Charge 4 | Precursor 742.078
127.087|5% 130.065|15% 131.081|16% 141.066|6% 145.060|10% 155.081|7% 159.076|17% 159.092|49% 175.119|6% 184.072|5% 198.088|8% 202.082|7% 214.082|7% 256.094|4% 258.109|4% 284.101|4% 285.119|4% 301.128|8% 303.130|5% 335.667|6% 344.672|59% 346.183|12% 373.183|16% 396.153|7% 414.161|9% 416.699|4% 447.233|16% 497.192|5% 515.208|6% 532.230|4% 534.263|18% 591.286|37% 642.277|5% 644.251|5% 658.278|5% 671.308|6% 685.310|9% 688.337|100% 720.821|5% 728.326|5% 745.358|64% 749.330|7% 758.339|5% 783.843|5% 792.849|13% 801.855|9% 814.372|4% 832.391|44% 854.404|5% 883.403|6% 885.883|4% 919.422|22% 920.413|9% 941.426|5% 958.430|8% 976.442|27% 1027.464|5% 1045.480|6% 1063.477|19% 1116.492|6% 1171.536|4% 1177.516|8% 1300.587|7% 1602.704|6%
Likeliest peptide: GTGSETESPRNPSSAGSWNSGSSGPGSTGNR [high]
Modifications: none; Theoretical neutral mass: 2964.2830 Da; Intensity explained: 86%; Bond coverage: 18 of 30; Organism: Homo sapiens; Peptide ends: one end was not made by the enzyme
Peak assignments:
127.087|5% [GP-CO internal] 130.065|15% [unknown] 131.081|16% [a2] 141.066|6% [b2-H2O] 145.060|10% [GS internal] 155.081|7% [GP internal] 159.076|17% [b2] 159.092|49% [W immonium] 175.119|6% [y1] 184.072|5% [NS-H2O internal] 198.088|8% [b3-H2O] 202.082|7% [NS internal] 214.082|7% [unknown] 256.094|4% [unknown] 258.109|4% [unknown] 284.101|4% [unknown] 285.119|4% [b4-H2O] 301.128|8% [WN internal] 303.130|5% [b4] 335.667|6% [y7-H2O^2] 344.672|59% [y7^2] 346.183|12% [y3] 373.183|16% [y8^2] 396.153|7% [unknown] 414.161|9% [b5-H2O] 416.699|4% [y9^2] 447.233|16% [y4] 497.192|5% [unknown] 515.208|6% [b6-H2O] 532.230|4% [unknown] 534.263|18% [y5] 591.286|37% [y6] 642.277|5% [b13-NH3^2] 644.251|5% [b7-H2O] 658.278|5% [unknown] 671.308|6% [y7-NH3] 685.310|9% [unknown] 688.337|100% [y7] 720.821|5% [b15-H2O^2] 728.326|5% [y8-NH3] 745.358|64% [y8] 749.330|7% [b16-H2O^2] 758.339|5% [b16^2] 783.843|5% [unknown] 792.849|13% [b17-H2O^2] 801.855|9% [b17^2] 814.372|4% [unknown] 832.391|44% [y9] 854.404|5% [unknown] 883.403|6% [unknown] 885.883|4% [b18-H2O^2] 919.422|22% [y10] 920.413|9% [unknown] 941.426|5% [unknown] 958.430|8% [y11-H2O] 976.442|27% [y11] 1027.464|5% [unknown] 1045.480|6% [unknown] 1063.477|19% [y12] 1116.492|6% [b11] 1171.536|4% [unknown] 1177.516|8% [y13] 1300.587|7% [b13] 1602.704|6% [b17]

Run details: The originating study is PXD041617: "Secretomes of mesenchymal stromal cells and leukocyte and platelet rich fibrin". Species of origin: Homo sapiens. Proteins were proteolysed with trypsin. Fragmentation: HCD; instrument: LTQ Orbitrap Elite.